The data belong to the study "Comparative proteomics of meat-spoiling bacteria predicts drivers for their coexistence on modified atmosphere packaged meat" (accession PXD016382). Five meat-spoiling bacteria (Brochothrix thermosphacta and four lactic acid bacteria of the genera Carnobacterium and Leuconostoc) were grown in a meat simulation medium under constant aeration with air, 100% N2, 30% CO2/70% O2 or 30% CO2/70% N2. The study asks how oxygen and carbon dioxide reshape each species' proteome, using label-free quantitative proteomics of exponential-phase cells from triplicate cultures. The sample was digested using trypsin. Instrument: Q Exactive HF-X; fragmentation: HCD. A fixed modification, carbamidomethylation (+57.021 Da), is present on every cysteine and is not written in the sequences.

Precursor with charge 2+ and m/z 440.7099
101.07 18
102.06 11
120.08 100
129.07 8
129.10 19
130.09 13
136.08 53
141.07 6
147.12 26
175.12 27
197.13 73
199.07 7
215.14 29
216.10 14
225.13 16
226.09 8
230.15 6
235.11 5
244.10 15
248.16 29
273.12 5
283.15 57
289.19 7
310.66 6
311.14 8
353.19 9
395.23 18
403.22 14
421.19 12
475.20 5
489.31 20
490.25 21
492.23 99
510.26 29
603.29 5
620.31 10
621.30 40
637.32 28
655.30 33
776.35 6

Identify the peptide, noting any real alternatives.
* NEFSPMR	95%

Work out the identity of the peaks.
102.06: imm(E); 120.08: imm(F); 175.12: y1; 216.10: a2; 226.09: b2-H2O; 244.10: b2; 403.22: y3; 490.25: y4; 637.32: y5

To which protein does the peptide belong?
ribonuclease H (CNY62_00415, A0A1D2LYM6, Brochothrix thermosphacta), residues 105 to 111; it is shared, with other genes numbering 1.